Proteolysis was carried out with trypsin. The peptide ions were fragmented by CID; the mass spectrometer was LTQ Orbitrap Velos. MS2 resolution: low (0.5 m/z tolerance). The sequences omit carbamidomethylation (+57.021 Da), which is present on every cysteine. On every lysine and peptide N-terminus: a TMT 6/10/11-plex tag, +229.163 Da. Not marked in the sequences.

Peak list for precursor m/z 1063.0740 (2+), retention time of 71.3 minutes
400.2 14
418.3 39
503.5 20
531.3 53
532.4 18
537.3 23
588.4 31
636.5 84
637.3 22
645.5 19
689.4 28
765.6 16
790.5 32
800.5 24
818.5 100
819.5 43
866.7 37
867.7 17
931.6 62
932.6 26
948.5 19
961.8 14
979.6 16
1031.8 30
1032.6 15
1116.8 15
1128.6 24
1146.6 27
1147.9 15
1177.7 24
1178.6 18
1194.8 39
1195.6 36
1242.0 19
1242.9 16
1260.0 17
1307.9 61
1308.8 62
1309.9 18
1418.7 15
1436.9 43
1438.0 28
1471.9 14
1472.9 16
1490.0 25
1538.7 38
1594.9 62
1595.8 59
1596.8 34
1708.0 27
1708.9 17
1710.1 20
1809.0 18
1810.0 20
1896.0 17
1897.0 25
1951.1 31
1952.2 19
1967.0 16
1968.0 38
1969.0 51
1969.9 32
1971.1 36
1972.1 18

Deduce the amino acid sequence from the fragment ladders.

For precursor m/z 1063.0740 and charge 2+: neutral mass 2124.133 Da.

Starting from water plus a proton (19.018), the y series reads from the C-terminus:
y(n) 636.5: +617.5 = unidentified residues
y(n) 765.6: +129.1 = E
y(n) 866.7: +101.1 = T
y(n) 979.6: +112.9 = L/I
y(n) 1194.8: +215.2 = a gap, perhaps N + T, or Q + S
y(n) 1307.9: +113.1 = L/I
y(n) 1436.9: +129.0 = E
y(n) 1594.9: +158.0 = a gap, perhaps A + S, or G + T
y(n) 1708.0: +113.1 = L/I
y(n) 1809.0: +101.0 = T
MH+ minus the last y ion: 316.1 = S with the terminal +229.16

b ions in order from the N-terminus, measured from a proton (1.007):
b2 418.3: +417.3 = a gap, perhaps G + M, or S + T, after taking off the terminal +229.16
b4 588.4: +170.1 = a gap, perhaps A + V, or G + L/I
b5 689.4: +101.0 = T
b6 818.5: +129.1 = E
b7 931.6: +113.1 = L/I
b9 1146.6: +215.0 = a gap, perhaps N + T, or Q + S
b10 1260.0: +113.4 = L/I
b12 1490.0: +230.0 = a gap, perhaps D + D, or E + T, or M + V
b(n) 1951.1: +461.1 = unidentified residues
Remaining mass between the last b ion and MH+ - H2O: 156.0 = R

Joining the ladders at b 588.4 and y 1594.9: 57.2 = G

Combined: STLGTEL[gap 215.0]LTE[gap 461.1]R. These steps give only the mass of each gap. Mass does not tell L from I, so L stands for either.

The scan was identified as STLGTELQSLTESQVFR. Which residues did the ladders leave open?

215.0 Da is QS, whose residues add up to 215.091.
461.1 Da is SQVF, whose residues add up to 461.227.
Peptide mass: 2124.127 Da (calculated).

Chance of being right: 99%
Peak labels:
| m/z | ion |
|---|---|
| 636.5 | y5 |
| 765.6 | y6 |
| 866.7 | y7 |
| 979.6 | y8 |
| 1194.8 | y10 |
| 1307.9 | y11 |
| 1436.9 | y12 |
| 1594.9 | y14 |
| 1708.0 | y15 |
| 1809.0 | y16 |
| 418.3 | b2 |
| 588.4 | b4 |
| 689.4 | b5 |
| 818.5 | b6 |
| 931.6 | b7 |
| 1146.6 | b9 |
| 1260.0 | b10 |
| 1490.0 | b12 |
| 1951.1 | b16 |
| 1177.7 | y10-NH3 |
| 645.5 | y11-H2O 2+ |
| 1418.7 | y12-H2O |
| 400.2 | b2-H2O |
| 800.5 | b6-H2O |
| 1128.6 | b9-H2O |
| 1242.0 | b10-H2O |
| 1471.9 | b12-H2O |
| 1472.9 | b12-NH3 |
| 503.5 | a3 |
| 790.5 | a6 |
| 531.3 | b3 or y4-H2O |
| 819.5 | b6 13C |
| 867.7 | y7 13C |
| 932.6 | b7 13C |
| 1178.6 | y10-NH3 13C |
| 1195.6 | y10 13C |
| 1242.9 | b10-H2O 13C |
| 1308.8 | y11 13C |
| 1438.0 | y12 13C |
| 1595.8 | y14 13C |
| 1708.9 | y15 13C |
| 1810.0 | y16 13C |
| 1952.2 | b16 13C |